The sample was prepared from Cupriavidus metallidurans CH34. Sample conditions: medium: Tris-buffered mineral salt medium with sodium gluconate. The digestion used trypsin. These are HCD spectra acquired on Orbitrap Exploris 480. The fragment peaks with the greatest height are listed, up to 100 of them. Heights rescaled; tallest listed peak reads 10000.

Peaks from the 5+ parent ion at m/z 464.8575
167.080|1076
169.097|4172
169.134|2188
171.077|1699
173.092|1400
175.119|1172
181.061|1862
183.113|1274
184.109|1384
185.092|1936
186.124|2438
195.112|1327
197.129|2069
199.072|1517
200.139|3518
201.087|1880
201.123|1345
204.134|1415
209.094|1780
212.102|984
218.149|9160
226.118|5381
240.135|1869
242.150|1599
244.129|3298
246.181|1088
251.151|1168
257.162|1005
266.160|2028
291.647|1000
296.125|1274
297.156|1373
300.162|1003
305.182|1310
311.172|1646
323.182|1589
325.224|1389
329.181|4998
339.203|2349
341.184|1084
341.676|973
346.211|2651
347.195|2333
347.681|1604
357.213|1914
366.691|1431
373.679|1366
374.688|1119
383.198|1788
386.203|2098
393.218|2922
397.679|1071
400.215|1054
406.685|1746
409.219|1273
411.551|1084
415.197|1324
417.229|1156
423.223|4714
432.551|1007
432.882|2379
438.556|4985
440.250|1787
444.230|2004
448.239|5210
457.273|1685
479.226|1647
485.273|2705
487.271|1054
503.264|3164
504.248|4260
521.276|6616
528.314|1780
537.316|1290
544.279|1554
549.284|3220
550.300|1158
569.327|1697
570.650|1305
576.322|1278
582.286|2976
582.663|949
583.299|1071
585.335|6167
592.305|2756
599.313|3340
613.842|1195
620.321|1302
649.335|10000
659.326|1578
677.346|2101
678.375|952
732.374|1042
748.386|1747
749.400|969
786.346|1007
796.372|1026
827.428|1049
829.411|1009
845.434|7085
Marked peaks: 218.149 y2 +AK; 347.195 y3 +E; 448.239 y4 +T; 549.284 y5 +T; 620.321 y6 +A; 677.346 y7 +G; 748.386 y8 +A; 374.688 y8^2+; 845.434 y9 +P; 423.223 y9^2+; 487.271 y10^2+ +K; 585.335 y12^2+ +PV; 569.327 y17^3+; 257.162 b2 +K(cam)A; 386.203 b3 +E; 576.322 b10^2+; 200.139 y2-H2O; 201.123 y2-NH3; 329.181 y3-H2O; 659.326 y7-H2O; 827.428 y9-H2O; 240.135 b2-NH3; 185.092 b3-NH3^2+; 503.264 b9-H2O^2+; 226.118 internal PAG; 297.156 internal PAGA; 325.224 internal KPV; 409.219 internal GTLH
Match: K(cam)AEQTGTLHKPVKPAGATTEAK
Assignment confidence: 80%
Other contenders: (cam)-KAEQTGTLHKPVKPAGATTEAK (confidence 10%)
Same sequence; the site is what is uncertain.
From protein: Translation initiation factor IF-2 (infB, Q1LLR6); Residues: 289-310